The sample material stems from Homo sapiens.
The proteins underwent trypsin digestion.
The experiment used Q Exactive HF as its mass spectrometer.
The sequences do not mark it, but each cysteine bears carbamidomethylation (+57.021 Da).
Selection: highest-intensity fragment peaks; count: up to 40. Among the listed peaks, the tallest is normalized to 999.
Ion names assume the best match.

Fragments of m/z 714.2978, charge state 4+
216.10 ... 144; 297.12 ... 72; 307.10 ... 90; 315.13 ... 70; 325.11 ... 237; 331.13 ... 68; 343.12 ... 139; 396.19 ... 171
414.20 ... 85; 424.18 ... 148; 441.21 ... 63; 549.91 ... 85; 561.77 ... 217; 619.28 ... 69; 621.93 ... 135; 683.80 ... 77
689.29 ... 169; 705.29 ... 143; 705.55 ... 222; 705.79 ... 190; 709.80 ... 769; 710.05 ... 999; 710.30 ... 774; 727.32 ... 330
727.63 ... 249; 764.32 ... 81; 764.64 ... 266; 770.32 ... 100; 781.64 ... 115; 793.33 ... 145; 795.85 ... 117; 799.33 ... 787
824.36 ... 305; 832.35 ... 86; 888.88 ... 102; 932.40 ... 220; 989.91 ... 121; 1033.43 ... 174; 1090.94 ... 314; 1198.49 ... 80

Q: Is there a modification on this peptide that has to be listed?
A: No reportable modification.

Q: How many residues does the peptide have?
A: Length: 27 residues.

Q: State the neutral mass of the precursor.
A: 2853.162 Da, obtained as 4 × (m/z − 1.00728).

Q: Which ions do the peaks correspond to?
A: y(10)(2+) (561.77), y(11)(2+) (619.28), y(12)(2+) (683.80), y(13)(2+) (727.32), y(14)(2+) (795.85), y(15)(2+) (824.36), y(15)(3+) (549.91), y(16)(2+) (888.88), y(17)(2+) (932.40), y(17)(3+) (621.93), y(18)(2+) (989.91), y(19)(2+) (1033.43), y(19)(3+) (689.29), y(20)(2+) (1090.94), y(20)(3+) (727.63), y(21)(3+) (770.32), y(22)(2+) (1198.49), y(22)(3+) (799.33), y(23)(3+) (832.35), b(21)(3+) (764.32), b(22)(3+) (793.33), b(4)-NH3 (343.12), b(5)-H2O (441.21), parent-H2O(4+) (709.80), parent-NH3(4+) (710.05), int SQ (216.10), int SQD (331.13), parent-NH3(4+) isotope (710.30)

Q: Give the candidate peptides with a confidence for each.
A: QGSSVSQDSDSEGHSEDSERWSGSASR (confidence 99%)